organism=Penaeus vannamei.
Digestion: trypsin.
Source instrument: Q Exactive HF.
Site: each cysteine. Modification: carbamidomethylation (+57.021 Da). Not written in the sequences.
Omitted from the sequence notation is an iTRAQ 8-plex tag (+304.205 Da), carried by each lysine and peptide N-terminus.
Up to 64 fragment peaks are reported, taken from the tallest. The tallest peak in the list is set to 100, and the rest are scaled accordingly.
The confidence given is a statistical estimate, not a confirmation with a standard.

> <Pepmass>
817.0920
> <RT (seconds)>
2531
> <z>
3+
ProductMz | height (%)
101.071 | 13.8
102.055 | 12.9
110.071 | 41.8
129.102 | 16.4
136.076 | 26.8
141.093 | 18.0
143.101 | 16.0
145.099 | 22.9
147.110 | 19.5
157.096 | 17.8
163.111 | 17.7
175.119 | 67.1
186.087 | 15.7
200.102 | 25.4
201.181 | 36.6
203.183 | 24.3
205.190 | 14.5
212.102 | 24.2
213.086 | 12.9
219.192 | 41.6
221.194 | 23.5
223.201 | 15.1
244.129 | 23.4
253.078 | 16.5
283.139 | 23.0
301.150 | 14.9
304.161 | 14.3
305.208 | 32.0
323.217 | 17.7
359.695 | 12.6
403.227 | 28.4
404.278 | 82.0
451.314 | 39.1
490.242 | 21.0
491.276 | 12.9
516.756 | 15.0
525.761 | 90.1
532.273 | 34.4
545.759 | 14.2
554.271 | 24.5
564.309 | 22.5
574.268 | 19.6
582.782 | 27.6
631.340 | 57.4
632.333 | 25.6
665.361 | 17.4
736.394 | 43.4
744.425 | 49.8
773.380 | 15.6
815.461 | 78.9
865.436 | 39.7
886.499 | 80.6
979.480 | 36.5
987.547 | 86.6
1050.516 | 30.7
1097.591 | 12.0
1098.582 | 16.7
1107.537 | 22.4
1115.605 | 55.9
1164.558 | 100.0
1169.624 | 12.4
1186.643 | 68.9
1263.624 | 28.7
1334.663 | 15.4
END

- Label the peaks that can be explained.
  m/z 175.12: y1
m/z 304.16: y2
m/z 403.23: y3
m/z 532.27: y4
m/z 631.34: y5
m/z 744.43: y6
m/z 815.46: y7
m/z 886.50: y8
m/z 987.55: y9
m/z 1115.61: y10
m/z 1186.64: y11
m/z 404.28: b1
m/z 564.31: b2
m/z 665.36: b3
m/z 736.39: b4
m/z 865.44: b5
m/z 979.48: b6
m/z 1050.52: b7
m/z 1107.54: b8
m/z 1164.56: b9
m/z 1263.62: b10
m/z 1334.66: b11
m/z 1097.59: y10-H2O
m/z 1098.58: y10-NH3
m/z 1169.62: y11-NH3
m/z 129.10: internal-GV-CO
m/z 157.10: internal-GV
m/z 186.09: internal-NA
m/z 200.10: internal-AQ
m/z 244.13: internal-TAA
m/z 283.14: internal-AQT-H2O
m/z 301.15: internal-AQT
m/z 101.07: Q immonium
m/z 102.06: E immonium

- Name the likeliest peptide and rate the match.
  VCTAENAGGVAQTAAIVEVER, near certain

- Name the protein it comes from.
  Putative basement membrane-specific heparan sulfate proteoglycan core protein isoform X11 (C7M84_005268, A0A3R7SUV3), residues 972 to 992.

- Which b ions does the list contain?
  b1, b2, b3, b4, b5, b6, b7, b8, b9, b10 and b11.

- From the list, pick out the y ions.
  y1, y2, y3, y4, y5, y6, y7, y8, y9, y10 and y11.